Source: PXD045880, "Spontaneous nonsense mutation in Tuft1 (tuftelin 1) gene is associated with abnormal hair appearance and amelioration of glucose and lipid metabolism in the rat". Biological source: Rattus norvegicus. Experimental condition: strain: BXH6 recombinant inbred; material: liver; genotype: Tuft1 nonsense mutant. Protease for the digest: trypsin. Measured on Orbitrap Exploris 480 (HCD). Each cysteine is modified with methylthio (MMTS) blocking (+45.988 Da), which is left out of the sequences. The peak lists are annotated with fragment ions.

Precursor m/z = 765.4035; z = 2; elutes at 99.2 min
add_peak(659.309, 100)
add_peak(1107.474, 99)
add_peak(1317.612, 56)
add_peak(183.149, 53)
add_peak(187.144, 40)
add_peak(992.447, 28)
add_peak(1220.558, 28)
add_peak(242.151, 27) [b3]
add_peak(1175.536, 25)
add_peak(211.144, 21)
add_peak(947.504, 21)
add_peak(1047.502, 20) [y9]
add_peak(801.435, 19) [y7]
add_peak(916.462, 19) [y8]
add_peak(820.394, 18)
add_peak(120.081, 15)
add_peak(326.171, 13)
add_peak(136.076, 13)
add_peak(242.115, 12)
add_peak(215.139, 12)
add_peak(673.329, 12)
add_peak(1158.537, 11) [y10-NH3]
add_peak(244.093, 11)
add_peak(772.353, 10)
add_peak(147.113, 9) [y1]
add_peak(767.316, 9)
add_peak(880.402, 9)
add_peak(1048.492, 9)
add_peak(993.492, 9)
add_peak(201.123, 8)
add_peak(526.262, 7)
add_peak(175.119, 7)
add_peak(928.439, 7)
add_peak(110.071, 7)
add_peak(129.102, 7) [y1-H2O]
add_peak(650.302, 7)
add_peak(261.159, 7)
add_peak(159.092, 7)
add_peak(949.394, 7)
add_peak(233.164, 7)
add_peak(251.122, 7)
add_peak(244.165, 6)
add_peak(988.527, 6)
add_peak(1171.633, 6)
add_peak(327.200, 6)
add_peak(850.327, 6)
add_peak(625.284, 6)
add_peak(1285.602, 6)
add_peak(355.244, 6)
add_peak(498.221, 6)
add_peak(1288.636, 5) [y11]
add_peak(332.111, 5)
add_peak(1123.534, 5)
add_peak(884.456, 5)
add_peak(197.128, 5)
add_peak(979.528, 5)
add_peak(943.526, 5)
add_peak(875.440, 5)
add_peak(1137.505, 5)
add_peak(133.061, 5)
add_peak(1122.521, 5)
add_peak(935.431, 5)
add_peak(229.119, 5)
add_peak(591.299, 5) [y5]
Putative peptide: GALLQMDPIDLTDK
Confidence in the match: probable
Modified residues: none | Molecular formula: C66H112N16O23S | Theoretical neutral mass: 1528.7807 Da | Share of listed intensity explained: 13% | Backbone bonds with an ion: 6 of 13 | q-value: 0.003 | Neutral mass: 1528.792 Da